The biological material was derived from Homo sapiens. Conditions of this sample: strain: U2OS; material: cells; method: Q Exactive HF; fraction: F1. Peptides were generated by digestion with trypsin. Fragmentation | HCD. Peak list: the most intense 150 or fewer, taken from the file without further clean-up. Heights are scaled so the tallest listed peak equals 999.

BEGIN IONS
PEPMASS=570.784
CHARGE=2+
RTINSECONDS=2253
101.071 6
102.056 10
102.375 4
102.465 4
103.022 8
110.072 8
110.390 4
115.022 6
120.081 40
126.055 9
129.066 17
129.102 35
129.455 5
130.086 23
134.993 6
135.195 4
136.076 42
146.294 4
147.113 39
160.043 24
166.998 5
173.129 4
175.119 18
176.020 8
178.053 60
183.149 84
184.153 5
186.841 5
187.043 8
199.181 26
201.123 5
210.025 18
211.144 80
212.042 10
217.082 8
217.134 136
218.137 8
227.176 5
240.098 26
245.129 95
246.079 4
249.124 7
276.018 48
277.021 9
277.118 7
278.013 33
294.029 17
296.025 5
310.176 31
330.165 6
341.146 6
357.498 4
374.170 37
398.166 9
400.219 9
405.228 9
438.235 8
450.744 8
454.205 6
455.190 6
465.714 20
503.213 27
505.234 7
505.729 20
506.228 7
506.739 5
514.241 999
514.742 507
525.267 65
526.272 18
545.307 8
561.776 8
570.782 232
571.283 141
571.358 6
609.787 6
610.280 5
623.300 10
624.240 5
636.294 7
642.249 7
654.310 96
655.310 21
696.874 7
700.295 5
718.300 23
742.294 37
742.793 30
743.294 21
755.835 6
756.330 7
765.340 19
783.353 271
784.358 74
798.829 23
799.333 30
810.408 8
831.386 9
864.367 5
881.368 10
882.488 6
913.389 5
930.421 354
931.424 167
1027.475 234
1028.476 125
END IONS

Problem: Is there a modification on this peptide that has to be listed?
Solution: No modifications to list.

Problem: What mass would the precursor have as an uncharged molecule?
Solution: In daltons, 1139.553, from (m/z − 1.00728) × 2.

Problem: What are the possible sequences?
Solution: IPFEESQYK
Probability correct: 99%
Other candidates: nothing close

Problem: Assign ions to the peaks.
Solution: 101.071 -> imm Q, 102.056 -> imm E, 120.081 -> imm F, 129.102 -> y_1-H2O, 130.086 -> y_1-NH3, 136.076 -> imm Y, 147.113 -> y_1, 183.149 -> a_2, 184.153 -> a_2 M+1, 211.144 -> b_2, 217.082 -> internal ES, 217.134 -> internal PF-CO, 218.137 -> internal PF-CO M+1, 245.129 -> internal PF, 249.124 -> internal FE-CO, 277.118 -> internal FE, 310.176 -> y_2, 374.170 -> internal PFE, 438.235 -> y_3, 465.714 -> y_7++, 503.213 -> internal PFEE, 505.234 -> y_8-H2O++, 505.729 -> y_8-NH3++, 506.228 -> y_8-NH3++ M+1, 514.241 -> y_8++, 514.742 -> y_8++ M+1, 525.267 -> y_4, 526.272 -> y_4 M+1, 561.776 -> parent-H2O++, 570.782 -> parent++, 571.283 -> parent++ M+1, 636.294 -> y_5-H2O, 654.310 -> y_5, 655.310 -> y_5 M+1, 718.300 -> internal PFEESQ, 765.340 -> y_6-H2O, 783.353 -> y_6, 784.358 -> y_6 M+1, 831.386 -> b_7, 913.389 -> y_7-NH3, 930.421 -> y_7, 931.424 -> y_7 M+1, 1027.475 -> y_8, 1028.476 -> y_8 M+1

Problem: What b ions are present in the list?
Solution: b2 and b7.